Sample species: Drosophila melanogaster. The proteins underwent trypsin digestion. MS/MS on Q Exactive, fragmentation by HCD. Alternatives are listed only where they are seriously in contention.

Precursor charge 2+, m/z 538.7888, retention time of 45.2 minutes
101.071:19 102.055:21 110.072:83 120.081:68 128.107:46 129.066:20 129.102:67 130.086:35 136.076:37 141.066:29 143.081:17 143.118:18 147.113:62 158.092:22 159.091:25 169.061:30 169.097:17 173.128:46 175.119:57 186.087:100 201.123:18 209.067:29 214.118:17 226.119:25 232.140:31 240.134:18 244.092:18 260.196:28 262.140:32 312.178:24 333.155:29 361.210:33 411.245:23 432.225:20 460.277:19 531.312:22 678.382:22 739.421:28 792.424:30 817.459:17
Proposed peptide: ANVNFAVVDK
Match confidence: 0.99
Competing matches: none in contention
Modified residues: none
Elemental formula: C48H77N13O15
Calculated mass: 1075.5662 Da
Backbone bonds with an ion: 8 of 9
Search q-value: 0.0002
Protein: GH01043p (Dmel\CG8064, Q9VE98)
Position in protein: 24-33
Taxon: Drosophila melanogaster
Neutral mass: 1075.563 Da
Matched peaks: y_1 = 147.11; y_2 = 262.14; y_3 = 361.21; y_4 = 460.28; y_5 = 531.31; y_6 = 678.38; y_7 = 792.42; b_2 = 186.09; y_1-H2O = 129.10; y_1-NH3 = 130.09; b_2-NH3 = 169.06; a_2 = 158.09; int(NFA) = 333.16; int(VNFA) = 432.23; immonium F = 120.08